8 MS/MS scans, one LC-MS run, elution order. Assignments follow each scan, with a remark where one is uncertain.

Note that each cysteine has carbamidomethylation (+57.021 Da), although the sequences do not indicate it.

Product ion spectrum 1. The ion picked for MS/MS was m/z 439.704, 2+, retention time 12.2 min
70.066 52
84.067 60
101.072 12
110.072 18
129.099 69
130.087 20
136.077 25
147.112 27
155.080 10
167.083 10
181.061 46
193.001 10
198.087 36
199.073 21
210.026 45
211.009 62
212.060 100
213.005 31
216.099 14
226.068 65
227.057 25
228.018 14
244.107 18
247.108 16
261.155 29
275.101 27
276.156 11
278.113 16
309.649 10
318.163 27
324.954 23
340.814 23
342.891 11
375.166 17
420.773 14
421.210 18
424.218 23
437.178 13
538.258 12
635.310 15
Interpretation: QDPNYNK
Confidence in the match: 90%
Peak annotations: 147.112 y1, 261.155 y2, 424.218 y3, 538.258 y4, 635.310 y5, 318.163 y5²⁺, 130.087 y1-NH3, 309.649 y5-NH3²⁺, 437.178 b4-H2O, 101.072 a1, 216.099 a2, 375.166 internal-PNY, 70.066 immonium P, 136.077 immonium Y

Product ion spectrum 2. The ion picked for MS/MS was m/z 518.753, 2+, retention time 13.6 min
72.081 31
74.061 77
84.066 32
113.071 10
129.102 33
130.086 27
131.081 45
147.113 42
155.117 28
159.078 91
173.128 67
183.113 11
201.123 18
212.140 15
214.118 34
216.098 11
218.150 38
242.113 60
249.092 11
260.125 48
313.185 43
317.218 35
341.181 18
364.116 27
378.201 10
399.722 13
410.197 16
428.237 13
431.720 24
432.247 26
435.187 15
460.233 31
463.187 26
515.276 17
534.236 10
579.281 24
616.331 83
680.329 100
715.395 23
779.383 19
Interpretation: unidentified

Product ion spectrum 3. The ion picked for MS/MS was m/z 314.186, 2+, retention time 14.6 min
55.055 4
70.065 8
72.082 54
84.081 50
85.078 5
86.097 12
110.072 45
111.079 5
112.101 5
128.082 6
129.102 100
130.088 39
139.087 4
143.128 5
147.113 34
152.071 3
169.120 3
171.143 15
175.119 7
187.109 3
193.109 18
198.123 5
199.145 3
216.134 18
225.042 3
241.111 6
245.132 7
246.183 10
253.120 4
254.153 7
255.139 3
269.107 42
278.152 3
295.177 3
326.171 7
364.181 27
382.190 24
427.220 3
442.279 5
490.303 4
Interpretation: unidentified

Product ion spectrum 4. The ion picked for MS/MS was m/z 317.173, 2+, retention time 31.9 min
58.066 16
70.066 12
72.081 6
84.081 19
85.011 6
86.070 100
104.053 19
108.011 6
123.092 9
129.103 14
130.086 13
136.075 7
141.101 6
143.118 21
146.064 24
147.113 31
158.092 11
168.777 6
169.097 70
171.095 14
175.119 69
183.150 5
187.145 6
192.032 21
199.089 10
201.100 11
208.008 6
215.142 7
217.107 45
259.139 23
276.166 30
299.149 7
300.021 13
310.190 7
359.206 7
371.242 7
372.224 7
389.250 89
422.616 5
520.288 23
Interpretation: no peptide assigned

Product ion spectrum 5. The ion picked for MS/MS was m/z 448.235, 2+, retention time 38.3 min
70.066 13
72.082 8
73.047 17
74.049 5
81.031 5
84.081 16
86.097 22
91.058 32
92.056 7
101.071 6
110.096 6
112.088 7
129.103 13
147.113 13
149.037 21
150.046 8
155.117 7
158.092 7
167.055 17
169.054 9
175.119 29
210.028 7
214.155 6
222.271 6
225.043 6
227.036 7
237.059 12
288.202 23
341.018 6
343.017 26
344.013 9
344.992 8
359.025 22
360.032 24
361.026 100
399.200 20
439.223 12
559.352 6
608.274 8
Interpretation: unknown

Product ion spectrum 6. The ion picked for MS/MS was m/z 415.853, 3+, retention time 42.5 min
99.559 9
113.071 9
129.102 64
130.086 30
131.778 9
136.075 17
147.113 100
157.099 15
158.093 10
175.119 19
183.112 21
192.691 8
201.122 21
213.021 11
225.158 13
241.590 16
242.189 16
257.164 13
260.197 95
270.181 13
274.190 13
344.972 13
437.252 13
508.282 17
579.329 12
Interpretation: no peptide assigned

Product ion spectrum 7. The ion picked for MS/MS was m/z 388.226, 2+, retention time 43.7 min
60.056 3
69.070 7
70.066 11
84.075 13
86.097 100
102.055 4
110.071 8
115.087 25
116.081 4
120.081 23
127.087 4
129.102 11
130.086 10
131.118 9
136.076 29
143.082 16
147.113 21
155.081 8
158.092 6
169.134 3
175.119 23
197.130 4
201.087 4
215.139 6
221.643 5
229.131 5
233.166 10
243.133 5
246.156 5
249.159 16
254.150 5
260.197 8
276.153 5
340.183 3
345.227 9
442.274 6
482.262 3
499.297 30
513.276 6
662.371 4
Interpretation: unknown

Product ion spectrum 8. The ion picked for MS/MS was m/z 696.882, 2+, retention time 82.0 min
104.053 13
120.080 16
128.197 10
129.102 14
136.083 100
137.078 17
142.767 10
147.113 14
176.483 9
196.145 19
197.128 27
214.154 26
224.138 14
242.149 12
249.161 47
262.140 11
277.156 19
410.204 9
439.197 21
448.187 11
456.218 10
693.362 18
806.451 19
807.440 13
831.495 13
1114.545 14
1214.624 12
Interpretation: QLMTILFDNAVK
Confidence in the match: 90%
Peak annotations: 147.113 y1, 693.362 y6, 806.451 y7, 242.149 b2, 129.102 y1-H2O, 224.138 b2-H2O, 214.154 a2, 104.053 immonium M, 120.080 immonium F

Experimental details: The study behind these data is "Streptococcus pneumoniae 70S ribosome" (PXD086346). The sample comes from Streptococcus pneumoniae TIGR4. Sample details: strain: TIGR4; material: purified 70S ribosome; genotype: wild type; extract: in-gel trypsin digest, three gel slices. Enzyme used for proteolysis: trypsin. Measurements were performed with Q Exactive HF as the instrument.